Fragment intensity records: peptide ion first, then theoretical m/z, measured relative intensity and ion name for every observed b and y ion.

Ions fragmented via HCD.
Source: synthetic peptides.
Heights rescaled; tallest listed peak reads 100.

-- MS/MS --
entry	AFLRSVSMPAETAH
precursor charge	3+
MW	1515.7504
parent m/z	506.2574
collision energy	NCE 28
| peak_mz | relative abundance [%] | ion |
| :--- | :--- | :--- |
| 156.077 | 24 | y(1) |
| 219.113 | 4 | b(2) |
| 227.114 | 5 | y(2) |
| 313.151 | 100 | y(6)^2+ |
| 328.162 | 6 | y(3) |
| 332.197 | 1 | b(3) |
| 337.703 | 1 | b(6)^2+ |
| 378.671 | 4 | y(7)^2+ |
| 381.219 | 3 | b(7)^2+ |
| 446.739 | 1 | b(8)^2+ |
| 457.204 | 10 | y(4) |
| 495.265 | 1 | b(9)^2+ |
| 528.241 | 20 | y(5) |
| 575.330 | 2 | b(5) |
| 593.288 | 1 | y(11)^2+ |
| 625.294 | 72 | y(6) |
| 649.830 | 13 | y(12)^2+ |
| 674.398 | 7 | b(6) |
| 723.364 | 1 | y(13)^2+ |
| 756.334 | 2 | y(7) |
| 761.430 | 39 | b(7) |
| 843.367 | 2 | y(8) |
| 892.471 | 36 | b(8) |

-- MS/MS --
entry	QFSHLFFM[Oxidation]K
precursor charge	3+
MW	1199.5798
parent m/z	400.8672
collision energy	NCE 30
| peak_mz | relative abundance [%] | ion |
| :--- | :--- | :--- |
| 147.113 | 47 | y(1) |
| 276.134 | 17 | b(2) |
| 294.148 | 69 | y(2) |
| 419.718 | 44 | y(6)^2+ |
| 441.217 | 100 | y(3) |
| 454.227 | 38 | b(7)^2+ |
| 463.234 | 72 | y(7)^2+ |
| 500.225 | 5 | b(4) |
| 536.768 | 11 | y(8)^2+ |
| 588.285 | 81 | y(4) |
| 701.369 | 59 | y(5) |

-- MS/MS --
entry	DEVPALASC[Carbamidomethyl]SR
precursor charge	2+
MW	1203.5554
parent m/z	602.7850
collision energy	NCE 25
| peak_mz | relative abundance [%] | ion |
| :--- | :--- | :--- |
| 175.119 | 1 | y(1) |
| 245.077 | 48 | b(2) |
| 262.151 | 1 | y(2) |
| 344.145 | 14 | b(3) |
| 347.171 | 1 | y(6)^2+ |
| 422.182 | 1 | y(3) |
| 431.216 | 100 | y(8)^2+ |
| 441.198 | 1 | b(4) |
| 480.750 | 11 | y(9)^2+ |
| 509.214 | 6 | y(4) |
| 512.235 | 1 | b(5) |
| 580.251 | 12 | y(5) |
| 625.319 | 2 | b(6) |
| 693.335 | 9 | y(6) |
| 696.356 | 1 | b(7) |
| 764.372 | 5 | y(7) |
| 861.425 | 81 | y(8) |
| 960.493 | 3 | y(9) |

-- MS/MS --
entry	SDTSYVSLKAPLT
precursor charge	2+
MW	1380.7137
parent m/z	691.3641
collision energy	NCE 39
| peak_mz | relative abundance [%] | ion |
| :--- | :--- | :--- |
| 120.066 | 24 | y(1) |
| 203.066 | 100 | b(2) |
| 233.150 | 17 | y(2) |
| 304.114 | 35 | b(3) |
| 330.202 | 68 | y(3) |
| 391.146 | 9 | b(4) |
| 401.239 | 30 | y(4) |
| 529.334 | 16 | y(5) |
| 554.209 | 6 | b(5) |
| 642.419 | 4 | y(6) |
| 653.278 | 3 | b(6) |
| 729.451 | 7 | y(7) |
| 740.310 | 2 | b(7) |
| 828.519 | 3 | y(8) |
| 853.394 | 1 | b(8) |
| 1052.526 | 6 | b(10) |

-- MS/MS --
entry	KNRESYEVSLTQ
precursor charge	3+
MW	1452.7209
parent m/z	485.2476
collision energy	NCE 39
| peak_mz | relative abundance [%] | ion |
| :--- | :--- | :--- |
| 147.076 | 100 | y(1) |
| 243.145 | 1 | b(2) |
| 248.124 | 23 | y(2) |
| 264.648 | 1 | b(4)^2+ |
| 308.164 | 1 | b(5)^2+ |
| 389.696 | 5 | b(6)^2+ |
| 399.246 | 2 | b(3) |
| 454.217 | 28 | b(7)^2+ |
| 503.751 | 12 | b(8)^2+ |
| 528.289 | 2 | b(4) |
| 547.267 | 10 | b(9)^2+ |
| 603.809 | 1 | b(10)^2+ |
| 615.321 | 3 | b(5) |
| 778.384 | 4 | b(6) |
| 907.427 | 18 | b(7) |
| 1006.495 | 4 | b(8) |
| 1093.527 | 4 | b(9) |

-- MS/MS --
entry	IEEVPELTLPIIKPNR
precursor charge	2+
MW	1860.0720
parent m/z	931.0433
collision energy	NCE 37
| peak_mz | relative abundance [%] | ion |
| :--- | :--- | :--- |
| 175.119 | 12 | y(1) |
| 243.134 | 73 | b(2) |
| 372.177 | 53 | b(3) |
| 386.215 | 16 | y(3) |
| 514.310 | 9 | y(4) |
| 627.394 | 7 | y(5) |
| 695.924 | 3 | y(12)^2+ |
| 740.478 | 4 | y(6) |
| 837.531 | 78 | y(7) |
| 950.615 | 12 | y(8) |
| 1051.662 | 21 | y(9) |
| 1164.746 | 13 | y(10) |
| 1293.789 | 9 | y(11) |
| 1390.842 | 100 | y(12) |
| 1489.910 | 4 | y(13) |